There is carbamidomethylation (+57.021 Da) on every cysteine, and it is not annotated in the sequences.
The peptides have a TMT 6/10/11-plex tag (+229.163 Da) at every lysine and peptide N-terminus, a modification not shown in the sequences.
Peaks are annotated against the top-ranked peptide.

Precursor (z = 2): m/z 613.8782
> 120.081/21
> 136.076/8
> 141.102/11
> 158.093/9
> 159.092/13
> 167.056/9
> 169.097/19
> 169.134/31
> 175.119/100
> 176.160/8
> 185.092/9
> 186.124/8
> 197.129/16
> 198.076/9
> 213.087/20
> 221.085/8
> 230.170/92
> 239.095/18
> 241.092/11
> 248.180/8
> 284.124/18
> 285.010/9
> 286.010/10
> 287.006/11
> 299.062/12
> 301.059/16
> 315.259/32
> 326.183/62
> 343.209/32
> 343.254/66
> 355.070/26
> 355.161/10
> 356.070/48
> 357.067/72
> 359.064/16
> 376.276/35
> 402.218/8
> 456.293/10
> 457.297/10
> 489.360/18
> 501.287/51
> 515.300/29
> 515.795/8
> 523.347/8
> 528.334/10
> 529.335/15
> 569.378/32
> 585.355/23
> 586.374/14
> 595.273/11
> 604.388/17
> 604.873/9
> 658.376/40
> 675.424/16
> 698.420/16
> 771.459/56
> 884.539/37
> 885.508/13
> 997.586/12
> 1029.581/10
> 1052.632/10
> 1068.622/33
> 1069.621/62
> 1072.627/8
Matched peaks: 175.119 [y(1) +R], 343.209 [y(3) +PA], 456.293 [y(4) +I], 569.378 [y(5) +L], 698.420 [y(6) +E], 343.254 [b(1) +L], 529.335 [b(2) +W], 658.376 [b(3) +E], 771.459 [b(4) +L], 884.539 [b(5) +I], 1052.632 [b(7) +PA], 158.093 [y(1)-NH3], 326.183 [y(3)-NH3], 315.259 [a(1)], 604.873 [p-H2O++], 159.092 [immonium W], 230.170 [intact tag]
Peptide call: LWELIPAR
Confidence: 99%
Molecular formula: C56[13C]4H96N13[15N]O13 | Monoisotopic mass: 1225.7386 Da | Precursor mass error: +2.7 ppm | Matched intensity: 42% | Backbone bonds with an ion: 6 of 7 | Taxon: Oceanidesulfovibrio marinus | Neutral mass: 1225.742 Da

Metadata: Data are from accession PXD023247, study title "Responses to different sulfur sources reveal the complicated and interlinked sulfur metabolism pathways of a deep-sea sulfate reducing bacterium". Taxonomy: Oceanidesulfovibrio marinus. Recorded for this sample: run type: fraction series; strain: CS1; material: cells. Digestion of the proteins employed trypsin. For these measurements the instrument was Q Exactive Plus and fragmentation was done by HCD.